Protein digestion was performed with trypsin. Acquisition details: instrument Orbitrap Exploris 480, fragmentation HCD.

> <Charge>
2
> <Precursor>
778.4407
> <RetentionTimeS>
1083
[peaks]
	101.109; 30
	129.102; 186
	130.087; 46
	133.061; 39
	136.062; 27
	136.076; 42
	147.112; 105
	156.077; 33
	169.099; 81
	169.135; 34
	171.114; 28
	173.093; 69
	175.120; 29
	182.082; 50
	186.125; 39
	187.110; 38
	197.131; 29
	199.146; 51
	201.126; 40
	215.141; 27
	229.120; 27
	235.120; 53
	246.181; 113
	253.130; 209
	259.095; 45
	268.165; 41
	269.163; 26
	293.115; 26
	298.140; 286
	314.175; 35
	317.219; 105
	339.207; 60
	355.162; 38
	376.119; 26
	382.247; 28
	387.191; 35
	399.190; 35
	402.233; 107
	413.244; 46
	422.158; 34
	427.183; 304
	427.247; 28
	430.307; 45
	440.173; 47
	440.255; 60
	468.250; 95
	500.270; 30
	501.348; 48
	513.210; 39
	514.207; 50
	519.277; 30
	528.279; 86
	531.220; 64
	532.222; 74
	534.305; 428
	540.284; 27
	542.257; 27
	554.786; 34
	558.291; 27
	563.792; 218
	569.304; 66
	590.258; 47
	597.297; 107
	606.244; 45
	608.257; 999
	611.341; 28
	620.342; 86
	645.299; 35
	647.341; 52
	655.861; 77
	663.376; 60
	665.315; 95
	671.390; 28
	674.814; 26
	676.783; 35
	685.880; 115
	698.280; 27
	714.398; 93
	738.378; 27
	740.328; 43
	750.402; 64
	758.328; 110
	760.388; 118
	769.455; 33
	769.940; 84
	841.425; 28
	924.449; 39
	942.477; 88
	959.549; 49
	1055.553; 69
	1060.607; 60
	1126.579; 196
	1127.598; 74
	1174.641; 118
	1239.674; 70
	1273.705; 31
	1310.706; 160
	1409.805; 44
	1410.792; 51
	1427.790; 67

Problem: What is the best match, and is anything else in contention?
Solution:
1. KGPVNTDETIALAVK: secure

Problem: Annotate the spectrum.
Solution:
- 147.11: y1 +K
- 246.18: y2 +V
- 317.22: y3 +A
- 430.31: y4 +L
- 501.35: y5 +A
- 959.55: y9
- 1060.61: y10 +T
- 1174.64: y11 +N
- 1273.71: y12 +V
- 685.88: y13++ +P
- 1427.79: y14 +G
- 714.40: y14++
- 186.13: b2 +KG
- 382.25: b4 +PV
- 841.43: b8
- 942.48: b9 +T
- 1055.55: b10 +I
- 528.28: b10++
- 1126.58: b11 +A
- 563.79: b11++
- 1239.67: b12 +L
- 620.34: b12++
- 1310.71: b13 +A
- 655.86: b13++
- 129.10: y1-H2O
- 130.09: y1-NH3
- 169.10: b2-NH3
- 924.45: b9-H2O
- 519.28: b10-H2O++
- 554.79: b11-H2O++
- 611.34: b12-H2O++
- 647.34: b13-NH3++
- 101.11: a1
- 769.94: parent-NH3++

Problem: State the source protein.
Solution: Pyruvate kinase C-terminal domain-containing protein (SAMN02745218_02195, A0A1M5BGC8, Desulfofundulus australicus), residues 6 to 20.

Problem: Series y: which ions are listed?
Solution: y1, y2, y3, y4, y5, y9, y10, y11, y12, y13 and y14.